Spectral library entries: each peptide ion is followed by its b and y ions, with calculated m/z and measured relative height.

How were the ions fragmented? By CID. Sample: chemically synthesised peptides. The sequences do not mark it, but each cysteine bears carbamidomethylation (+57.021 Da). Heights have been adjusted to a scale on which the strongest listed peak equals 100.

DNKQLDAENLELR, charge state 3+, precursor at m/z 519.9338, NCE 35
175.1190,"7" y1 / 209.1264,"1" y3²⁺ / 230.0771,"10" b2 / 265.6685,"4" y4²⁺ / 288.2030,"35" y2 / 300.1610,"4" b5²⁺ / 322.6899,"22" y5²⁺ / 357.6745,"27" b6²⁺ / 387.2112,"9" y6²⁺ / 393.1931,"20" b7²⁺
417.2456,"100" y3 / 422.7298,"15" y7²⁺ / 457.7143,"76" b8²⁺ / 480.2433,"25" y8²⁺ / 486.2307,"10" b4 / 514.7358,"2" b9²⁺ / 530.3297,"45" y4 / 536.7853,"8" y9²⁺ / 571.2778,"83" b10²⁺ / 599.3148,"22" b5
635.7991,"24" b11²⁺ / 644.3726,"77" y5 / 664.8621,"26" y11²⁺ / 692.3412,"15" b12²⁺ / 714.3417,"21" b6 / 773.4152,"13" y6 / 785.3788,"15" b7 / 844.4523,"10" y7 / 914.4214,"12" b8 / 959.4792,"4" y8
1028.4644,"5" b9 / 1270.5909,"1" b11

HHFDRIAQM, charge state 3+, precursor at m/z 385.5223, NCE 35
138.0662,"1" b2²⁺ / 150.0583,"9" y1 / 211.6004,"1" b3²⁺ / 269.1139,"1" b4²⁺ / 275.1251,"2" b2 / 278.1169,"1" y2 / 347.1644,"2" b5²⁺ / 349.1540,"4" y3 / 367.1867,"1" y6²⁺ / 403.7065,"3" b6²⁺
422.1935,"1" b3 / 439.2250,"13" b7²⁺ / 440.7209,"1" y7²⁺ / 462.2381,"1" y4 / 503.2543,"100" b8²⁺ / 509.2504,"1" y8²⁺ / 618.3392,"1" y5 / 693.3216,"1" b5 / 733.3661,"1" y6 / 806.4056,"1" b6
877.4427,"1" b7

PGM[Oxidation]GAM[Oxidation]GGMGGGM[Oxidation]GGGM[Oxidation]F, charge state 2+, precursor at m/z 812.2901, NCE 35
302.1169,"1" b3 / 313.1216,"2" y2 / 359.1384,"1" b4 / 370.1431,"1" y3 / 427.1646,"2" y4 / 430.1755,"4" b5 / 484.1860,"6" y5 / 577.2109,"10" b6 / 631.2214,"4" y6 / 634.2324,"2" b7
688.2429,"100" y7 / 691.2538,"5" b8 / 745.2643,"12" y8 / 802.2858,"15" y9 / 822.2943,"13" b9 / 879.3157,"7" b10 / 933.3263,"4" y10 / 936.3372,"43" b11 / 990.3478,"3" y11 / 993.3587,"3" b12
1047.3693,"12" y12 / 1140.3940,"13" b13 / 1194.4047,"6" y13 / 1197.4155,"4" b14 / 1254.4370,"6" b15 / 1265.4418,"1" y14 / 1311.4585,"4" b16 / 1322.4633,"1" y15 / 1458.4939,"1" b17

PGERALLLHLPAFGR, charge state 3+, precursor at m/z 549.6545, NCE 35
155.0815,"1" b2 / 175.1190,"3" y1 / 190.1080,"1" y3²⁺ / 232.1404,"1" y2 / 256.1348,"1" b5²⁺ / 274.1530,"3" y5²⁺ / 284.1241,"2" b3 / 312.6768,"2" b6²⁺ / 330.6950,"1" y6²⁺ / 369.2189,"3" b7²⁺
379.2088,"3" y3 / 399.2245,"11" y7²⁺ / 425.7609,"5" b8²⁺ / 440.2252,"2" b4 / 450.2459,"6" y4 / 494.2903,"100" b9²⁺ / 511.2623,"3" b5 / 512.3085,"4" y9²⁺ / 547.2987,"2" y5 / 568.8506,"1" y10²⁺
599.3588,"1" b11²⁺ / 604.3691,"1" y11²⁺ / 624.3464,"5" b6 / 634.8773,"2" b12²⁺ / 660.3828,"26" y6 / 682.4197,"2" y12²⁺ / 708.4115,"4" b13²⁺ / 736.9222,"2" b14²⁺ / 737.4304,"8" b7 / 775.4517,"3" y14²⁺
797.4417,"6" y7 / 850.5145,"29" b8 / 910.5258,"1" y8 / 987.5734,"3" b9 / 1100.6575,"1" b10

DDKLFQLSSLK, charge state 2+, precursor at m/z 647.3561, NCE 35
231.0612,"2" b2 / 260.1969,"4" y2 / 310.1579,"1" b5²⁺ / 338.2054,"1" y6²⁺ / 347.2289,"9" y3 / 359.1561,"7" b3 / 374.1872,"1" b6²⁺ / 430.7292,"1" b7²⁺ / 434.2609,"21" y4 / 468.2816,"2" y8²⁺
472.2402,"34" b4 / 474.2453,"1" b8²⁺ / 517.7613,"2" b9²⁺ / 532.3292,"58" y9²⁺ / 547.3450,"21" y5 / 574.3033,"2" b10²⁺ / 589.8426,"96" y10²⁺ / 619.3086,"44" b5 / 675.4036,"19" y6 / 747.3672,"6" b6
822.4720,"100" y7 / 860.4512,"12" b7 / 935.5560,"58" y8 / 947.4833,"7" b8 / 1034.5153,"6" b9 / 1063.6510,"2" y9 / 1147.5994,"11" b10

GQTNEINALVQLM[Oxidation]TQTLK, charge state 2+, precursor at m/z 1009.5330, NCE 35
361.2445,"6" y3 / 489.3031,"4" y4 / 530.2205,"4" b5 / 539.3022,"1" y9²⁺ / 590.3508,"15" y5 / 631.3629,"2" y11²⁺ / 643.3046,"4" b6 / 688.3843,"1" y12²⁺ / 737.3862,"22" y6 / 757.3475,"5" b7
809.4476,"3" y14²⁺ / 828.3846,"8" b8 / 850.4703,"28" y7 / 866.4691,"4" y15²⁺ / 916.9930,"5" y16²⁺ / 941.4687,"17" b9 / 978.5289,"100" y8 / 981.0222,"4" y17²⁺ / 1040.5371,"18" b10 / 1077.5973,"47" y9
1168.5957,"11" b11 / 1190.6813,"35" y10 / 1261.7184,"12" y11 / 1281.6797,"17" b12 / 1375.7614,"38" y12 / 1428.7151,"7" b13 / 1488.8455,"17" y13 / 1529.7628,"2" b14 / 1617.8881,"7" y14 / 1657.8214,"3" b15
1731.9309,"2" y15 / 1758.8690,"6" b16 / 1871.9531,"4" b17

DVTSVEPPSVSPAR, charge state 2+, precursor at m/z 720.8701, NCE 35
215.1026,"1" b2 / 246.1561,"1" y2 / 316.1503,"3" b3 / 343.2088,"3" y3 / 357.2007,"1" y7²⁺ / 403.1823,"1" b4 / 405.7271,"2" y8²⁺ / 430.2408,"15" y4 / 470.2484,"1" y9²⁺ / 502.2508,"10" b5
519.7825,"1" y10²⁺ / 529.3093,"1" y5 / 563.2986,"1" y11²⁺ / 613.8224,"27" y12²⁺ / 616.3413,"1" y6 / 631.2933,"42" b6 / 663.3566,"1" y13²⁺ / 713.3940,"2" y7 / 728.3461,"1" b7 / 810.4468,"100" y8
825.3989,"1" b8 / 912.4309,"1" b9 / 939.4894,"64" y9 / 1011.4993,"13" b10 / 1038.5579,"7" y10 / 1098.5314,"4" b11 / 1125.5898,"4" y11 / 1195.5841,"1" b12 / 1226.6376,"1" y12 / 1266.6212,"1" b13

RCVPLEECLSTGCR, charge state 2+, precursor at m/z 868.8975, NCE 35
317.1390,"9" b2 / 335.1496,"3" y2 / 392.1711,"7" y3 / 416.2075,"23" b3 / 427.1864,"1" y7²⁺ / 442.7184,"1" b7²⁺ / 493.2188,"10" y4 / 513.2602,"4" b4 / 522.7337,"1" b8²⁺ / 556.2290,"1" y9²⁺
579.2758,"1" b9²⁺ / 580.2508,"13" y5 / 622.7917,"1" b10²⁺ / 626.3443,"21" b5 / 661.2974,"12" y11²⁺ / 673.3156,"1" b11²⁺ / 693.3348,"12" y6 / 755.3868,"100" b6 / 790.8469,"2" y13²⁺ / 853.3655,"81" y7
884.4294,"48" b7 / 982.4081,"91" y8 / 1044.4601,"14" b8 / 1111.4507,"12" y9 / 1157.5442,"38" b9 / 1224.5348,"7" y10 / 1244.5762,"20" b10 / 1321.5875,"74" y11 / 1345.6239,"13" b11 / 1402.6454,"13" b12
1420.6559,"30" y12 / 1562.6760,"13" b13 / 1580.6865,"41" y13

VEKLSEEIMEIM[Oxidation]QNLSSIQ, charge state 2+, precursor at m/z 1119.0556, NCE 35
347.1925,"1" y3 / 357.2133,"1" b3 / 434.2245,"3" y4 / 470.2973,"4" b4 / 530.2732,"1" b9²⁺ / 547.3086,"3" y5 / 557.3293,"3" b5 / 594.7945,"1" b10²⁺ / 651.3365,"1" b11²⁺ / 661.3515,"4" y6
686.3719,"9" b6 / 788.8835,"2" b13²⁺ / 789.4101,"9" y7 / 815.4146,"13" b7 / 845.9050,"2" b14²⁺ / 902.4470,"7" b15²⁺ / 928.4986,"43" b8 / 936.4455,"68" y8 / 945.9630,"4" b16²⁺ / 989.4790,"15" b17²⁺
1005.0001,"7" y17²⁺ / 1049.5295,"31" y9 / 1059.5391,"49" b9 / 1069.5214,"4" y18²⁺ / 1178.5721,"13" y10 / 1188.5817,"54" b10 / 1301.6658,"100" b11 / 1309.6127,"30" y11 / 1422.6967,"8" y12 / 1448.7012,"19" b12
1551.7393,"7" y13 / 1576.7598,"9" b13 / 1680.7819,"2" y14 / 1690.8026,"5" b14 / 1767.8140,"4" y15 / 1803.8867,"11" b15 / 1880.8979,"3" y16 / 1890.9187,"5" b16 / 1977.9508,"2" b17

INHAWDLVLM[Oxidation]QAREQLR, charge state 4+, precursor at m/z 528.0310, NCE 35
175.1190,"1" y1 / 183.1002,"1" b3²⁺ / 218.6188,"1" b4²⁺ / 228.1343,"1" b2 / 234.4733,"1" y5³⁺ / 258.1523,"1" y6³⁺ / 273.1557,"1" y4²⁺ / 288.2030,"1" y2 / 311.6584,"1" b5²⁺ / 349.8503,"1" y8³⁺
351.2063,"2" y5²⁺ / 365.1932,"1" b3 / 369.1719,"5" b6²⁺ / 386.7249,"2" y6²⁺ / 387.5450,"16" y9³⁺ / 416.2616,"1" y3 / 420.5678,"8" y10³⁺ / 425.7140,"10" b7²⁺ / 436.2303,"1" b4 / 450.7541,"4" y7²⁺
458.2625,"8" y11³⁺ / 475.2481,"19" b8²⁺ / 496.6048,"3" y12³⁺ / 524.2719,"1" y8²⁺ / 545.3042,"1" y4 / 558.6312,"1" y13³⁺ / 580.8138,"100" y9²⁺ / 582.3103,"3" y14³⁺ / 605.3079,"1" b10²⁺ / 607.9737,"1" b15³⁺
622.3096,"3" b5 / 630.3481,"42" y10²⁺ / 645.6683,"1" b16³⁺ / 666.0109,"2" y16³⁺ / 669.3372,"1" b11²⁺ / 686.8901,"8" y11²⁺ / 701.4053,"1" y5 / 704.8557,"1" b12²⁺ / 737.3365,"11" b6 / 744.4036,"3" y12²⁺
772.4424,"1" y6 / 837.4432,"3" y13²⁺ / 850.4206,"10" b7 / 872.9618,"1" y14²⁺ / 900.5010,"1" y7 / 911.4568,"1" b15²⁺ / 941.4913,"1" y15²⁺ / 949.4890,"4" b8 / 967.9989,"1" b16²⁺ / 1062.5731,"1" b9

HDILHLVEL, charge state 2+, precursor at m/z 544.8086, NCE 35
240.1343,"1" b4²⁺ / 253.0931,"3" b2 / 261.1445,"4" y2 / 308.6637,"15" b5²⁺ / 360.2129,"3" y3 / 362.2236,"1" y6²⁺ / 365.2057,"29" b6²⁺ / 366.1772,"8" b3 / 414.7400,"30" b7²⁺ / 473.2970,"3" y4
476.2791,"1" y8²⁺ / 479.2613,"100" b4 / 610.3559,"3" y5 / 616.3202,"12" b5 / 723.4399,"1" y6 / 729.4042,"13" b6 / 828.4727,"24" b7 / 836.5240,"2" y7 / 951.5510,"2" y8 / 957.5153,"1" b8

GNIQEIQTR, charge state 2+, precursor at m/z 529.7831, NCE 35
172.0717,"18" b2 / 175.1190,"7" y1 / 259.1583,"1" y4²⁺ / 276.1666,"37" y2 / 285.1557,"39" b3 / 387.7089,"7" y6²⁺ / 404.2252,"69" y3 / 413.2143,"21" b4 / 444.2509,"74" y7²⁺ / 501.2724,"2" y8²⁺
517.3093,"53" y4 / 542.2569,"13" b5 / 646.3519,"94" y5 / 655.3409,"39" b6 / 774.4105,"100" y6 / 783.3995,"24" b7 / 884.4472,"9" b8 / 887.4945,"11" y7

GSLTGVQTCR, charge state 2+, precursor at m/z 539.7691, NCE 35
175.1190,"2" y1 / 258.1448,"4" b3 / 332.1658,"1" y5²⁺ / 335.1496,"18" y2 / 359.1925,"35" b4 / 360.6765,"1" y6²⁺ / 411.2003,"30" y7²⁺ / 416.2140,"8" b5 / 436.1973,"43" y3 / 467.7424,"41" y8²⁺
511.2584,"2" y9²⁺ / 515.2824,"28" b6 / 564.2559,"83" y4 / 643.3409,"16" b7 / 663.3243,"30" y5 / 720.3458,"100" y6 / 744.3887,"9" b8 / 821.3934,"47" y7 / 904.4193,"4" b9 / 934.4775,"1" y8

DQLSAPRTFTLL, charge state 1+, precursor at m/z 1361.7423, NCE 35
444.2089,"1" b4 / 493.3021,"1" y4 / 515.2460,"1" b5 / 594.3497,"1" y5 / 612.2988,"1" b6 / 750.4509,"1" y6 / 768.3999,"2" b7 / 847.5036,"7" y7 / 869.4476,"1" b8 / 918.5407,"4" y8
1005.5728,"3" y9 / 1016.5160,"1" b9 / 1117.5636,"2" b10 / 1118.6569,"3" y10 / 1230.6477,"8" b11 / 1246.7155,"100" y11